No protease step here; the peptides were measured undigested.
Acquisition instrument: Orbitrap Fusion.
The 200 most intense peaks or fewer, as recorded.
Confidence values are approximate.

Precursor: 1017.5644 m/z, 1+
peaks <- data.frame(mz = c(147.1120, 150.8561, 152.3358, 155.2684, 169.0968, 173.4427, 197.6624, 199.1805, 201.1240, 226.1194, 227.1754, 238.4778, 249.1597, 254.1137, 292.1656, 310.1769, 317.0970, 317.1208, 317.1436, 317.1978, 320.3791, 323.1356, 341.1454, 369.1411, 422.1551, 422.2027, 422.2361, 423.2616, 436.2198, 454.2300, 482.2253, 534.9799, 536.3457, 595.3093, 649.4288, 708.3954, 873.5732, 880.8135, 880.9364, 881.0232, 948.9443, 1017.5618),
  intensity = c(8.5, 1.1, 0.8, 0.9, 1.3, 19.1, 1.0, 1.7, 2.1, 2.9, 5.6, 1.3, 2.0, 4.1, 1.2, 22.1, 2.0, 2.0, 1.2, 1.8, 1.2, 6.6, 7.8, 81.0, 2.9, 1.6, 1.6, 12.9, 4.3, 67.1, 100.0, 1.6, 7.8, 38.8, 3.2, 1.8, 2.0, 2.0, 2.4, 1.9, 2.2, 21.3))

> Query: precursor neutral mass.
1016.557 Da, calculated as (m/z − 1.00728) × 1.

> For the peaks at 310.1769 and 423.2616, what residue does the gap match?
The gap comes to 113.0847. The residue that fits is leucine or isoleucine (L/I), residue mass 113.0841.

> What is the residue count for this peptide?
Peptide length = 9 residues.

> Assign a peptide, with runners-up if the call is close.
{"[-17.0265]-QAADILLYK": "near certain, 99%"}

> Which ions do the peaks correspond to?
147.1120 (y1); 199.1805 (internal IL-CO); 226.1194 (a3); 227.1754 (internal IL); 254.1137 (b3); 292.1656 (y2-H2O); 310.1769 (y2); 341.1454 (a4); 369.1411 (b4); 423.2616 (y3); 454.2300 (a5); 482.2253 (b5); 536.3457 (y4); 595.3093 (b6); 649.4288 (y5); 708.3954 (b7); 1017.5618 (precursor)

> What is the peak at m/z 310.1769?
mz=310.1769; ion=y2; description=the last 2 residues (YK), charge 1+

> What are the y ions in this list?
y1, y2, y3, y4 and y5.

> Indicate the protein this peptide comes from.
Tryptophan--tRNA ligase, mitochondrial (WARS2, Q9UGM6), residues 164 to 172.

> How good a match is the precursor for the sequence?
Calculated m/z 1017.5615 implies an error of +2.8 ppm.